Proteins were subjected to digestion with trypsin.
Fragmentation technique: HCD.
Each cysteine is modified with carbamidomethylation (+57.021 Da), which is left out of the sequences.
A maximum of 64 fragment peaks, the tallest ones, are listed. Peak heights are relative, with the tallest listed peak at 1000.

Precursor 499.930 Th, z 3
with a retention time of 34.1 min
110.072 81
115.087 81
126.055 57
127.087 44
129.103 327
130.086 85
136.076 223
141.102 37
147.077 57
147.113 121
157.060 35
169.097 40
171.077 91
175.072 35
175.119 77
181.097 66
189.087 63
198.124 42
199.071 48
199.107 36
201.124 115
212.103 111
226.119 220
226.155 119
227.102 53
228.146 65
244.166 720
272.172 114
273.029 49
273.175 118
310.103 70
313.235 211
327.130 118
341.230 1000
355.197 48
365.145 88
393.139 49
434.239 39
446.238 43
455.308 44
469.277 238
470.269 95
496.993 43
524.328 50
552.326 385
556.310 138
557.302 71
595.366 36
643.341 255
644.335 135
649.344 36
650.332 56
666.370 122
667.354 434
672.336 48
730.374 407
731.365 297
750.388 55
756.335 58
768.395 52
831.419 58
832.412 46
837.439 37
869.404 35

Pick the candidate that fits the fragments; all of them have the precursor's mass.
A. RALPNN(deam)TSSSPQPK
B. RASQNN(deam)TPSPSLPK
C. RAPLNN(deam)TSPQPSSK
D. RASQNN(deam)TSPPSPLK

Selected: A, RALPNN(deam)TSSSPQPK. The counts of b and y ions that match are 12 for A, 3 for B, 8 for C and 2 for D.

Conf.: probable, 95%
Labelled peaks: y_1 (147.113), y_2 (244.166), y_4 (469.277), y_5 (556.310), y_6 (643.341), y_7 (730.374), y_8 (831.419), b_2 (228.146), b_3 (341.230), b_5 (552.326), b_6 (667.354), b_7 (768.395), y_1-H2O (129.103), y_1-NH3 (130.086), y_2-H2O (226.155), y_3-NH3 (355.197), b_6-H2O (649.344), b_6-NH3 (650.332), b_7-H2O (750.388), a_3 (313.235), a_5 (524.328), int. SS-CO (147.077), int. SS-H2O (157.060), int. TS-H2O (171.077), int. SS (175.072), int. TS (189.087), int. PQ-CO (198.124), int. PN (212.103), int. PQ (226.119), int. PNN(deam) (327.130)